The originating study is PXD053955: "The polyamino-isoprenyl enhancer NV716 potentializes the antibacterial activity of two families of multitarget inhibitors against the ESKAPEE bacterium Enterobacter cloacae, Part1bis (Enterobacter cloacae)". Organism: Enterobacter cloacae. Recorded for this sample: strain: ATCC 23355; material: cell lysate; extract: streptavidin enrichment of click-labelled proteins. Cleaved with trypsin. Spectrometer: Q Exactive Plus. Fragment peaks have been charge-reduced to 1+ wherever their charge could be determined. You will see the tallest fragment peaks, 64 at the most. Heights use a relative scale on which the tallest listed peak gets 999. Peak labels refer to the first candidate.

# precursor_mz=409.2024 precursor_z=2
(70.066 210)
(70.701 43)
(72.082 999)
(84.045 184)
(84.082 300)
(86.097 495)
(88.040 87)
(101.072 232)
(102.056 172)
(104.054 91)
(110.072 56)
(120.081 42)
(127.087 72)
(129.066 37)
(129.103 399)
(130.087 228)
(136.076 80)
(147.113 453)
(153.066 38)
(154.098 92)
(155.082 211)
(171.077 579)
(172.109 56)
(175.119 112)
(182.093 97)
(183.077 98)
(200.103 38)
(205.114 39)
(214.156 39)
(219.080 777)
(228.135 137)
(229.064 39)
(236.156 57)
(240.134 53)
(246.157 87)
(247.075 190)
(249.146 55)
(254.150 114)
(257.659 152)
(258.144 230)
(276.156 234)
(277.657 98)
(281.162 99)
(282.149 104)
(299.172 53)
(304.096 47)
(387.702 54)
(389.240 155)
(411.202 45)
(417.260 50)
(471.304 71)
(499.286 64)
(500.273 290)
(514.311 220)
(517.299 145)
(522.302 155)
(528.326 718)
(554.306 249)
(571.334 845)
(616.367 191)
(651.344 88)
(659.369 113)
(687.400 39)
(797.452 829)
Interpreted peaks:
* 175.119 = y_1 +R
* 246.157 = y_2 +A
* 417.260 = y_3 +K[Carbamyl]
* 514.311 = y_4 +P
* 257.659 = y_4^2+
* 571.334 = y_5 +G
* 247.075 = b_2 +DM
* 304.096 = b_3 +G
* 249.146 = y_4-NH3^2+
* 554.306 = y_5-NH3
* 277.657 = y_5-NH3^2+
* 229.064 = b_2-H2O
* 88.040 = a_1
* 219.080 = a_2
* 70.066 = Imm-P
* 104.054 = Imm-M
Proposed peptides: {"DMGPK[Carbamyl]AR": 0.90}
Intensity explained: 27%
Bond coverage: 5 of 6
Protein match: Catalase-peroxidase (katG, A0A7H8UBD6)
Residues: 415-421
Order not fixed by the main ion series: D1-M2